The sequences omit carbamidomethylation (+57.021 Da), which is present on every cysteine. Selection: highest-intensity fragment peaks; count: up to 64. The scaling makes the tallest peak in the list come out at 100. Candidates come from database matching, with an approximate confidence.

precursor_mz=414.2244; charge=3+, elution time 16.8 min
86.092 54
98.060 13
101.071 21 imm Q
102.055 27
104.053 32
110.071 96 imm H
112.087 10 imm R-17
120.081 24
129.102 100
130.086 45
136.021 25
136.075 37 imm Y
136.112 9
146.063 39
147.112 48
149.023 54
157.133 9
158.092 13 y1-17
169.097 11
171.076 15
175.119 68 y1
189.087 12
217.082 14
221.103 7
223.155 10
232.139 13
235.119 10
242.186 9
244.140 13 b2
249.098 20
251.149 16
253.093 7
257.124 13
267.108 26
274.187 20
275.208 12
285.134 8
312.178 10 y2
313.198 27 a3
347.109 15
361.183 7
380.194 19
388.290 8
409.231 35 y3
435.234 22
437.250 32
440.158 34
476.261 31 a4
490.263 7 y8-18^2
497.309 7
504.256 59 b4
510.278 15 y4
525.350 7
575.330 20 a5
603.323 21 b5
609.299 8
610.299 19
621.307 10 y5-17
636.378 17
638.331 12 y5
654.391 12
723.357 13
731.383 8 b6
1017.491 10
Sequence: RSPYVQTPHR (confident)
Modifications: none
Chemical formula: C54H85N19O15
Precursor error: +3.3 ppm
Bonds covered: 7 of 9
Source protein: Tubulin gamma chain (A0A3Q0KEB3)
Organism: Schistosoma mansoni
Residues whose order the peaks leave open: R1-S2, P3-Y4

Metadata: Sample source (organism): Schistosoma mansoni. Experimental condition: material: male posterior third (back end); time: adult, 45 days after mouse infection; sex: male. Cleaved with trypsin.